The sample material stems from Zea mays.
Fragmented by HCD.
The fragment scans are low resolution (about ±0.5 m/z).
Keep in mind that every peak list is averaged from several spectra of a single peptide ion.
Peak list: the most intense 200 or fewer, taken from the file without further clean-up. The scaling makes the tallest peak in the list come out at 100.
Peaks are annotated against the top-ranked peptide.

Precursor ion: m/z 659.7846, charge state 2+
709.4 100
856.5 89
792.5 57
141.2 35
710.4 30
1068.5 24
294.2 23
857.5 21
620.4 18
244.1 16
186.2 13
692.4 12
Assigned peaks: 294.2 (y2+), 620.4 (y5-H2O+), 692.4 (y6-NH3+), 709.4 (y6+), 710.4 (y6+ isotope), 792.5 (b7-H2O+), 856.5 (y7+), 857.5 (y7+ isotope)
Best hit: GEFEM(+15.99)AEQSFK
Chance of being right: 0.90
Chemical formula: C57H83N13O21S
Explained intensity: 80%
Cleavages seen: 3 of 10